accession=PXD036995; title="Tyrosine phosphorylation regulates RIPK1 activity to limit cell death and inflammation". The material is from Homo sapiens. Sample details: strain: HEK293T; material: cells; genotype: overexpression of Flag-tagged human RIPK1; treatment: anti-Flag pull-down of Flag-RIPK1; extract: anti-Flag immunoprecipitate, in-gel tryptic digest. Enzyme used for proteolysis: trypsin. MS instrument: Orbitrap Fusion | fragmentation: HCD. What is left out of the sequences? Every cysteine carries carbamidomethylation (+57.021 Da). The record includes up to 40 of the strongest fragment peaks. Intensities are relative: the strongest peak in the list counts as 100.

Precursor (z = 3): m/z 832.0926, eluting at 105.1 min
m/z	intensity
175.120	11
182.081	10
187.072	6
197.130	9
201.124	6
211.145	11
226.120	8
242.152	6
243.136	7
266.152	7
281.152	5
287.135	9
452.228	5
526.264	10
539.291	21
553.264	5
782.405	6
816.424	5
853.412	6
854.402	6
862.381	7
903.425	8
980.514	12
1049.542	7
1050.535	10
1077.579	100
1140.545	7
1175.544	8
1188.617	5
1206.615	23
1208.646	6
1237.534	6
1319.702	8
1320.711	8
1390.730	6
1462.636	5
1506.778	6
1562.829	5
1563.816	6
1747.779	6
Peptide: SAQASVSCALEALEPFW(+31.99)EVLVR (very weak)
Precursor neutral mass: 2493.256 Da
Fragment annotation: y1 at 175.120, int. LE at 243.136, b3 at 287.135, b6-H2O at 526.264, y8++ at 539.291, y6-NH3 at 816.424, b9 at 862.381, y7 at 980.514, y8 at 1077.579, b12 at 1175.544, y9-H2O at 1188.617, y9 at 1206.615, y10 at 1319.702, y10 isotope at 1320.711, y11 at 1390.730